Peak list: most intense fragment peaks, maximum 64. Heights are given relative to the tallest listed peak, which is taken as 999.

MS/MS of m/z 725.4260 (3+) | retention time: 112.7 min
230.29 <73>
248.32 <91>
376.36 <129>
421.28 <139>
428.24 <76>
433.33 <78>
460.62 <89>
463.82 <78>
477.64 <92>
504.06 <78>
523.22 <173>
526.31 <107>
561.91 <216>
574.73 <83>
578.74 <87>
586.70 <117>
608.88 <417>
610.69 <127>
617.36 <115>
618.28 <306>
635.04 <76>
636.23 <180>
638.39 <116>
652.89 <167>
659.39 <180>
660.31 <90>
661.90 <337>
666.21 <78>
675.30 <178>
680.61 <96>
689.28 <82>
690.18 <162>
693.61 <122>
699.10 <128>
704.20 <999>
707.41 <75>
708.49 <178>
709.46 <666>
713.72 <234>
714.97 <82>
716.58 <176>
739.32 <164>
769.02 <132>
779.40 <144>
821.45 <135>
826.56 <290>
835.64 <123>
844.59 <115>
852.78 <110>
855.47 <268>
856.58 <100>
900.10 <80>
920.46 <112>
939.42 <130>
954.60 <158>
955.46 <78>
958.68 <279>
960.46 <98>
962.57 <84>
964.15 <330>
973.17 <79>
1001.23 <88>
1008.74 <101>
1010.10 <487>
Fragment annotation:
376.36,y1
523.22,y2
638.39,y3
739.32,y4
939.42,y6
610.69,y9++
421.28,b5++
954.60,b6
526.31,b7++
561.91,b8++
618.28,b9++
661.90,b10++
769.02,b12++
826.56,b13++
900.10,b14++
709.46,b11-H2O++
955.46,b6 13C
Peptide: (tmt)-RINVEIPALSITDM(ox)K(tmt) (99%)
Mods: a TMT 6/10/11-plex tag on the N-terminus, oxidation on M14 and a TMT 6/10/11-plex tag on K15; Molecular formula: C90[13C]8H170N22[15N]2O28S; Monoisotopic mass: 2173.2546 Da; Precursor mass error: +0.7 ppm; Backbone bonds with an ion: 10 of 14; Order taken from the database: R1-E5

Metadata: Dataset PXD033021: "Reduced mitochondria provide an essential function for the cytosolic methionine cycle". The sample material stems from Paratrimastix pyriformis. Experimental condition: material: cells; tmt channels: differential centrifugation subcellular fractions (LOPIT). Digestion enzyme: trypsin. Data were collected with CID fragmentation on Orbitrap Fusion. Fragment tolerance: 0.5 m/z.